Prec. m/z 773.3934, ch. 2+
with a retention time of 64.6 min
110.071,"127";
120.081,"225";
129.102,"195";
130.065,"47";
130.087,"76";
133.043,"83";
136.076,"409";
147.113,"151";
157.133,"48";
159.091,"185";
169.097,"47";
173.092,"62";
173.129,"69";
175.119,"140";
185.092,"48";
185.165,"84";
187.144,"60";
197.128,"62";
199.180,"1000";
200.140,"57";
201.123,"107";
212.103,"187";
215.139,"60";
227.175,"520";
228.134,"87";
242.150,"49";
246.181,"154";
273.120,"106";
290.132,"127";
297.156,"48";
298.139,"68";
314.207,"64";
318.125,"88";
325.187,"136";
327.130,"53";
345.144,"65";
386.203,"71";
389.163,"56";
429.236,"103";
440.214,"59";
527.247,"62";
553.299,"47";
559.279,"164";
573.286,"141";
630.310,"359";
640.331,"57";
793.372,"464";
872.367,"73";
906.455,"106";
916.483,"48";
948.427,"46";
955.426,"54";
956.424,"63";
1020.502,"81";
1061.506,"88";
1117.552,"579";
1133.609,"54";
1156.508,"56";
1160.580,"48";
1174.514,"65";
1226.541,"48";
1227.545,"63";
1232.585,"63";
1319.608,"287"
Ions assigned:
- y1, 147.113
- y2, 246.181
- y5, 573.286
- y6, 630.310
- y7, 793.372
- y8, 906.455
- y9, 1020.502
- y10, 1117.552
- y10++, 559.279
- y11, 1232.585
- y12, 1319.608
- b2, 227.175
- b3, 314.207
- b4, 429.236
- b6, 640.331
- b8, 916.483
- y1-H2O, 129.102
- y1-NH3, 130.087
- a2, 199.180
- int LS-CO, 173.129
- int NI-CO, 200.140
- int LS, 201.123
- int PN, 212.103
- int NI, 228.134
- int PNI, 325.187
- int DPN, 327.130
- int DPNI, 440.214
- imm Y, 136.076
ID: LLSDPNIYGPDDVK (very strong, 99%)
PTMs: none; Elemental formula: C69H108N16O24; Calculated monoisotopic mass: 1544.7722 Da; Error: +0.0 ppm; From protein: Ankyrin repeat protein 1 (GL50803_0017046, A8BZE2); Organism: Giardia intestinalis; Peptide ends: one end was not made by the enzyme; Residues the ladder does not order: P10-D12

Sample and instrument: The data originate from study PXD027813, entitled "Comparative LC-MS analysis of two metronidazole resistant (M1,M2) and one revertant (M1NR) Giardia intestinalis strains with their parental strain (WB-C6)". The biological source of the sample is Giardia lamblia ATCC 50803. Proteomic comparison of two UV-mutagenesis-derived, in vitro selected metronidazole-resistant Giardia intestinalis lines (M1, M2) and a spontaneous sensitive revertant (M1NR) with their parental line WB-C6, to find changes underlying metronidazole resistance. Four replicates per line were grown without metronidazole; M1 was also grown with 20 µM metronidazole. Recorded for this sample: material: trophozoite cells; medium: TYI-S-33; strain: WB-C6; genotype: parental, metronidazole sensitive. Digestion was done with trypsin. The instrument was Q Exactive Plus, and the fragmentation method was HCD.